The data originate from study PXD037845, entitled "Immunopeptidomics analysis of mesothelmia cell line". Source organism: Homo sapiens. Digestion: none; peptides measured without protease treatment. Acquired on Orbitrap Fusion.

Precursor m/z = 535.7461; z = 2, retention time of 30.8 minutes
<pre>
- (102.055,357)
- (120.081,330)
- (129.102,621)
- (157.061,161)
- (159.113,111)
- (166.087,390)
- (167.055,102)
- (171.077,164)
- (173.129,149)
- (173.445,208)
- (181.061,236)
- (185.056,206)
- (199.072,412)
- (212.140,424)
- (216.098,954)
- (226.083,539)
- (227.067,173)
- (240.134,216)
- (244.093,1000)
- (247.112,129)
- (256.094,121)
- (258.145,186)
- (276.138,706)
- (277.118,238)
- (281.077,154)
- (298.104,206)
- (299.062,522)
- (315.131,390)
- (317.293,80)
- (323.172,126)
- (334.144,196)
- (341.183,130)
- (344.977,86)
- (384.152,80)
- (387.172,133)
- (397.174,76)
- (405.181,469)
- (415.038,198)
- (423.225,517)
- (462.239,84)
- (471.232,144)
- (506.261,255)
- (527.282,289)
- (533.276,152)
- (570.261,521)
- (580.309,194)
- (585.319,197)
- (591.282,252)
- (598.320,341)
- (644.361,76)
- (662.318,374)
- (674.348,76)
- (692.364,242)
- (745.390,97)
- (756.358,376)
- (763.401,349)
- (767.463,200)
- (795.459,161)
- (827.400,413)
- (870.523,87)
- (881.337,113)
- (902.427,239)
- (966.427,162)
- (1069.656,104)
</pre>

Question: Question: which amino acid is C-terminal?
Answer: The residue is phenylalanine (F).

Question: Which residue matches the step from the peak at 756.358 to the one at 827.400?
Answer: The difference is 71.042, which corresponds to alanine (A), residue mass 71.037.

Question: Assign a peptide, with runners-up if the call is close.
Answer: NEASVM[+15.9949]KEF (prob. 0.99)

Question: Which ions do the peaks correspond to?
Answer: immonium E at 102.055 | immonium F at 120.081 | y1 at 166.087 | a2 at 216.098 | b2-H2O at 226.083 | b2-NH3 at 227.067 | int. ASV-H2O at 240.134 | b2 at 244.093 | int. ASV at 258.145 | y2-H2O at 277.118 | b3-NH3 at 298.104 | b3 at 315.131 | int. SVM[+15.9949] at 334.144 | b4-H2O at 384.152 | int. M[+15.9949]KE-H2O at 387.172 | int. M[+15.9949]KE at 405.181 | y3 at 423.225 | int. SVM[+15.9949]K at 462.239 | y4-CH4SO at 506.261 | y4 at 570.261 | y6-CH4SO at 692.364 | y6 at 756.358 | y7-CH4SO at 763.401 | y7 at 827.400

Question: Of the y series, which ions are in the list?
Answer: y1, y3, y4, y6 and y7.

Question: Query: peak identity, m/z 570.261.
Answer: The identity of the m/z 570.261 peak is y4: the last 4 residues (MKEF), charge 1+.

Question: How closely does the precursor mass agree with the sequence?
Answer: Error in ppm: +2.5 (calculated m/z 535.7448).